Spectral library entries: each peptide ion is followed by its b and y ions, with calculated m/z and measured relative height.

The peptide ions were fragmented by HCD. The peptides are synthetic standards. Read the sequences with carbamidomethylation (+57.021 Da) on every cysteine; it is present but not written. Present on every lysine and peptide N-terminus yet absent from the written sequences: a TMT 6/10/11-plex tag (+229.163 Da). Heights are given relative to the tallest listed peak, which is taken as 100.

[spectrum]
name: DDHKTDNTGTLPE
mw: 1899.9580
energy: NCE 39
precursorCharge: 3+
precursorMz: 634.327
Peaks
148.060/4% "y1"
245.113/100% "y2"
299.145/2% "b3 2+"
345.197/10% "b1"
358.197/3% "y3"
460.224/22% "b2"
477.774/11% "b4 2+"
528.298/5% "b5 2+"
585.811/36% "b6 2+"
597.283/2% "b3"
642.833/11% "b7 2+"
693.357/4% "b8 2+"
721.378/2% "y11 2+"
721.867/16% "b9 2+"
772.391/10% "b10 2+"
828.933/1% "b11 2+"

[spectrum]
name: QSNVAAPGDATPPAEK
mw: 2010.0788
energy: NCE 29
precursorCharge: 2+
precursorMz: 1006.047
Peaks
358.229/10% "b1"
376.276/17% "y1"
445.261/5% "b2"
505.318/7% "y2"
559.304/8% "b3"
606.327/1% "y10 2+"
658.372/28% "b4"
673.408/6% "y4"
729.409/39% "b5"
770.461/85% "y5"
800.446/100% "b6"
871.509/8% "y6"
942.546/51% "y7"
1069.548/39% "b9"
1114.594/2% "y9"
1140.585/10% "b10"
1211.647/97% "y10"
1241.632/47% "b11"
1282.684/17% "y11"
1353.721/24% "y12"
1452.790/2% "y13"
1506.775/2% "b14"
1635.818/8% "b15"
1653.865/6% "y15"

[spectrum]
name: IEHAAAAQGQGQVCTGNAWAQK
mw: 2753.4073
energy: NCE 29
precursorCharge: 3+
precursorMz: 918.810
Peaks
305.182/12% "b3 2+"
340.700/17% "b4 2+"
343.254/8% "b1"
376.219/32% "b5 2+"
376.276/49% "y1"
411.737/48% "b6 2+"
447.256/27% "b7 2+"
472.297/16% "b2"
504.334/60% "y2"
511.285/32% "b8 2+"
539.796/23% "b9 2+"
575.371/100% "y3"
603.825/34% "b10 2+"
609.356/28% "b3"
632.336/39% "b11 2+"
680.393/36% "b4"
696.365/67% "b12 2+"
745.899/28% "b13 2+"
751.430/46% "b5"
761.451/76% "y4"
822.467/59% "b6"
825.915/6% "b14 2+"
832.488/37% "y5"
867.433/3% "y14 2+"
876.438/3% "b15 2+"
893.504/59% "b7"
904.949/1% "b16 2+"
931.462/2% "y15 2+"
946.531/20% "y6"
961.971/9% "b17 2+"
966.981/2% "y16 2+"
997.489/16% "b18 2+"
1003.552/53% "y7"
1021.563/46% "b8"
1078.584/18% "b9"
1104.600/42% "y8"
1126.047/3% "b20 2+"
1206.643/23% "b10"
1263.664/13% "b11"
1264.631/84% "y9"
1363.699/31% "y10"
1391.723/16% "b12"
1490.791/12% "b13"
1491.758/11% "y11"
1548.779/11% "y12"
1733.859/4% "y14"

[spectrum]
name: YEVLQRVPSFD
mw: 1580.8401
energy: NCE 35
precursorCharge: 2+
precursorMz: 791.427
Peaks
281.113/20% "y2"
368.145/5% "y3"
393.234/32% "b1"
465.198/48% "y4"
509.798/100% "b6 2+"
522.276/51% "b2"
559.332/23% "b7 2+"
564.266/7% "y5"
607.858/6% "b8 2+"
621.345/49% "b3"
651.374/30% "b9 2+"
720.367/7% "y6"
724.909/33% "b10 2+"
734.429/62% "b4"
848.426/8% "y7"
862.487/20% "b5"
961.510/17% "y8"
1018.588/6% "b6"
1060.579/24% "y9"
1117.657/5% "b7"
1189.621/23% "y10"

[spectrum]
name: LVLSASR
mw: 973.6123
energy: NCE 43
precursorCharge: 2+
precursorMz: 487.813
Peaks
175.119/100% "y1"
262.151/11% "y2"
333.188/9% "y3"
343.254/77% "b1"
420.220/15% "y4"
442.323/71% "b2"
533.304/16% "y5"
555.407/34% "b3"
632.373/22% "y6"
642.439/33% "b4"
713.476/7% "b5"

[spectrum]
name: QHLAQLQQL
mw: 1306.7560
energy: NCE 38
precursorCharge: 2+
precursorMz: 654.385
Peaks
132.102/5% "y1"
260.160/6% "y2"
340.208/40% "b4 2+"
358.229/21% "b1"
388.219/1% "y3"
404.237/100% "b5 2+"
460.779/16% "b6 2+"
495.288/58% "b2"
524.809/7% "b7 2+"
608.372/30% "b3"
679.409/37% "b4"
807.467/28% "b5"
920.552/8% "b6"
1048.610/3% "b7"

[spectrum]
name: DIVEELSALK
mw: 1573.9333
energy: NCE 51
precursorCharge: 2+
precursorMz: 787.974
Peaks
345.197/100% "b1"
376.276/12% "y1"
458.281/31% "b2"
489.360/4% "y2"
557.350/17% "b3"
560.397/2% "y3"
647.429/2% "y4"
686.392/16% "b4"
815.435/10% "b5"
928.519/2% "b6"

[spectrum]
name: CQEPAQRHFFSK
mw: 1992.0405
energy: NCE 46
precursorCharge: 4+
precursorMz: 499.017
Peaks
376.276/29% "y1"
390.201/100% "b1"
447.755/3% "y5 2+"
463.308/81% "y2"
518.259/70% "b2"
525.806/3% "y6 2+"
550.279/23% "b7 2+"
589.835/6% "y7 2+"
610.376/42% "y3"
618.809/4% "b8 2+"
625.354/11% "y8 2+"
647.302/43% "b3"
673.880/11% "y9 2+"
738.401/2% "y10 2+"
744.355/3% "b4"
757.445/18% "y4"
815.392/7% "b5"
894.503/9% "y5"
943.451/7% "b6"
1099.552/2% "b7"

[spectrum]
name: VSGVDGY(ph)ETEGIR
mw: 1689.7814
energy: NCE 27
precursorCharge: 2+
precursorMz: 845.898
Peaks
175.119/43% "y1"
288.203/7% "y2"
329.239/61% "b1"
345.224/58% "y3"
416.271/19% "b2"
474.267/4% "y4"
572.361/24% "b4"
575.315/20% "y5"
687.387/100% "b5"
744.409/5% "b6"
1004.408/62% "y8"
1116.481/9% "b8"
1275.525/8% "y11"
1346.571/9% "b10"
1362.557/21% "y12"
1403.593/6% "b11"
1516.677/8% "b12"